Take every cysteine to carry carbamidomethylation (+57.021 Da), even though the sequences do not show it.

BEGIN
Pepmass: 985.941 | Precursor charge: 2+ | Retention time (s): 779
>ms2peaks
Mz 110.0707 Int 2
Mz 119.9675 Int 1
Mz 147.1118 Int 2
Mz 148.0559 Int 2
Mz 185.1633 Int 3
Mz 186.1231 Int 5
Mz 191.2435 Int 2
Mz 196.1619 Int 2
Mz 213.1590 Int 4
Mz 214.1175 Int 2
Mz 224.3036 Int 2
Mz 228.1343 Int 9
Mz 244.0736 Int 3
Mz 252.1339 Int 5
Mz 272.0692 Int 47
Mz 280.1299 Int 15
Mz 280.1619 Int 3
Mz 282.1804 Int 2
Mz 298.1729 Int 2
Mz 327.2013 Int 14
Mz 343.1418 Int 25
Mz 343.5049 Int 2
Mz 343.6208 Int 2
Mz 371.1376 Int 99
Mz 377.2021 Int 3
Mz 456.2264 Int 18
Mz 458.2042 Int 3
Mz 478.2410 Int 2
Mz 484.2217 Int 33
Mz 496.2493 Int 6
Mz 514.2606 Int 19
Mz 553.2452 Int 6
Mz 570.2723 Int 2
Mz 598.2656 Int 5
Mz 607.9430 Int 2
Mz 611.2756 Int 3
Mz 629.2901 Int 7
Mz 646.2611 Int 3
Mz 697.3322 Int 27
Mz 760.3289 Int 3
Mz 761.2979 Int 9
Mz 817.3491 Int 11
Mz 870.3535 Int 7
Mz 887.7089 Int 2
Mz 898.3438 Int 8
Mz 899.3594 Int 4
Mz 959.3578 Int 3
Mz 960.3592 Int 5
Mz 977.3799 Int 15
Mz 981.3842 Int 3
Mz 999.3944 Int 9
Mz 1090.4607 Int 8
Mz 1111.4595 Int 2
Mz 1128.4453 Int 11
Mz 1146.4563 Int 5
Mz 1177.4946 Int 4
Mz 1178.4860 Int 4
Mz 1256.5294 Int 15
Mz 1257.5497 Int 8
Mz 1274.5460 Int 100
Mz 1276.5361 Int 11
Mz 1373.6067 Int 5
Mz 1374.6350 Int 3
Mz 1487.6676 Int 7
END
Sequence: (-17.03)-QCVINVPSLCGMDHTEK - very high, 99%
Modifications: cyclisation to pyroglutamate on the N-terminus; Molecular formula: C81H131N23O28S3; Explained intensity: 79%; Backbone bonds with an ion: 14 of 16; Residues whose order the peaks leave open: Q1-C2, T15-E16
Annotated peaks:
110.0707 imm H
147.1118 y1
185.1633 int. VI-CO
186.1231 int. NV-CO
213.1590 int. VI
214.1175 int. NV
228.1343 int. IN
244.0736 a2
272.0692 b2
298.1729 int. PSL
327.2013 int. VIN
343.1418 a3
371.1376 b3
377.2021 y3
456.2264 a4
458.2042 int. PSLC
484.2217 b4
496.2493 y4-H2O
514.2606 y4
570.2723 a5
598.2656 b5
611.2756 y5-H2O
629.2901 y5
697.3322 b6
760.3289 y6
817.3491 y7
960.3592 y8-NH3
977.3799 y8
1090.4607 y9
1177.4946 y10
1256.5294 y11-H2O
1274.5460 y11
1373.6067 y12
1487.6676 y13

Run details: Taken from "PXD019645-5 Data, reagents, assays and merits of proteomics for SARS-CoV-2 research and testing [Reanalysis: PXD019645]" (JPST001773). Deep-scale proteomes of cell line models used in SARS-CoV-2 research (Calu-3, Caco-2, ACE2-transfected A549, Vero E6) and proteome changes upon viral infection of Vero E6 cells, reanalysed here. Enzymatic digestion was performed using trypsin. Which instrument? Orbitrap Fusion Lumos.